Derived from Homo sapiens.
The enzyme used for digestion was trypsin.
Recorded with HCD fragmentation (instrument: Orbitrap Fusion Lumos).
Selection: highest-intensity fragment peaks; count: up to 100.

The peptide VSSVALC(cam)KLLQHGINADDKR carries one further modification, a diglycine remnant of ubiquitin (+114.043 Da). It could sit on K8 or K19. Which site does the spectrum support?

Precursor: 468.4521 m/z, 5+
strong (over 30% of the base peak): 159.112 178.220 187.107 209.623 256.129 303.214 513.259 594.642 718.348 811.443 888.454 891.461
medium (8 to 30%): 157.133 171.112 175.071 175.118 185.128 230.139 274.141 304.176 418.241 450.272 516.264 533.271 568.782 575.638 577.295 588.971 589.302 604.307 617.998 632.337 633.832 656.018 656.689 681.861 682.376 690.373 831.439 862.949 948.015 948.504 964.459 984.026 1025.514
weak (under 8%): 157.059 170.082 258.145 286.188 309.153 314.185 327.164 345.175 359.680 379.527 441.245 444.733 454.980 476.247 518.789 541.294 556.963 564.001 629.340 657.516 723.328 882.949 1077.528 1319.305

K8 carries the modification: VSSVALC(cam)K(gg)LLQHGINADDKR. The fragment evidence, y2 at 303.214, y9 2+ at 513.259 and y8 at 888.454, agrees with K8 but not with K19.

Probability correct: 99%
Matched peaks: 175.118 -> y1, 303.214 -> y2, 418.241 -> y3, 209.623 -> y3 2+, 533.271 -> y4, 604.307 -> y5, 718.348 -> y6, 359.680 -> y6 2+, 831.439 -> y7, 888.454 -> y8, 444.733 -> y8 2+, 1025.514 -> y9, 513.259 -> y9 2+, 577.295 -> y10 2+, 633.832 -> y11 2+, 690.373 -> y12 2+, 811.443 -> y13 2+, 541.294 -> y13 3+, 891.461 -> y14 2+, 594.642 -> y14 3+, 948.015 -> y15 2+, 632.337 -> y15 3+, 656.018 -> y16 3+, 187.107 -> b2, 274.141 -> b3, 286.188 -> y2-NH3, 568.782 -> y10-NH3 2+, 681.861 -> y12-NH3 2+, 882.949 -> y14-NH3 2+, 256.129 -> b3-H2O, 159.112 -> a2, 157.059 -> SS-H2O internal, 157.133 -> AL-CO internal, 171.112 -> VA internal, 175.071 -> SS internal, 185.128 -> AL internal, 258.145 -> SVA internal, 345.175 -> SSVA internal, 516.264 -> LC(cam)K(gg) internal